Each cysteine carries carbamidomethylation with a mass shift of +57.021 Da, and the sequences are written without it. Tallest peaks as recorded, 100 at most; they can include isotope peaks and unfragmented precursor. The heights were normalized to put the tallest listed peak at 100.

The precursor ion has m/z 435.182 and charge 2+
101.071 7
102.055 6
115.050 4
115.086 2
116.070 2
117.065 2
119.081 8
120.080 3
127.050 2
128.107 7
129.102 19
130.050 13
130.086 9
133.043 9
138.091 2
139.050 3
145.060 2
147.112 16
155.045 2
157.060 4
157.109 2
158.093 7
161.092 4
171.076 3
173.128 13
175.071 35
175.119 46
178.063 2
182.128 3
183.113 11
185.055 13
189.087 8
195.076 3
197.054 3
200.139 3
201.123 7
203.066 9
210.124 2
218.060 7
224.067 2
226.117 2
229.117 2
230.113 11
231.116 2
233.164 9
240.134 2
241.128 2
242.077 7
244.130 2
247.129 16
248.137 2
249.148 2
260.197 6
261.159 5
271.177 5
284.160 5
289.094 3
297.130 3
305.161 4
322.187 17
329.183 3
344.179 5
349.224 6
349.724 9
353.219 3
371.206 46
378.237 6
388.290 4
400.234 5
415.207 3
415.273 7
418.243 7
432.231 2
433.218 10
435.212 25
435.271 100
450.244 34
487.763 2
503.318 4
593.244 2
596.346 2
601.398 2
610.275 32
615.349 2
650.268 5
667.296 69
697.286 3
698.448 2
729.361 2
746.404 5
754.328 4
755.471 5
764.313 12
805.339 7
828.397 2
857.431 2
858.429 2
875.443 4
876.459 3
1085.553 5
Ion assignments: 101.07 imm. Q, 117.07 int. SG-CO, 120.08 imm. F, 127.05 int. SG-H2O, 133.04 imm. C(cam), 145.06 int. SG, 157.11 y1-H2O, 158.09 y1-NH3, 175.07 a2, 175.12 y1, 185.06 b2-H2O, 203.07 b2, 218.06 int. GC, 242.08 b3-H2O, 289.09 int. CQ, 297.13 y4-NH3++, 305.16 y2-NH3, 322.19 y2, 432.23 y3-H2O, 433.22 y3-NH3, 450.24 y3, 593.24 y4-NH3, 610.28 y4, 650.27 y5-NH3, 667.30 y5, 754.33 y6
Peptide matches:
#1 DSGCQFR, 0.99
Mods: only the fixed ones | Chemical formula: C34H52N12O13S | Bond coverage: 6 of 6 | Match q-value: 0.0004 | Observed mass: 868.349 Da

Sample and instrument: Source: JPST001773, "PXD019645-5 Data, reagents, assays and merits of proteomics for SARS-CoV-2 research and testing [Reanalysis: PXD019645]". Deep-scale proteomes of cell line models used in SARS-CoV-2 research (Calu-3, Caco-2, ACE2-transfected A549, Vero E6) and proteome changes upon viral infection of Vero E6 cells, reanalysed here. The proteins were cleaved with trypsin. Mass spectrometer used: Orbitrap Fusion Lumos.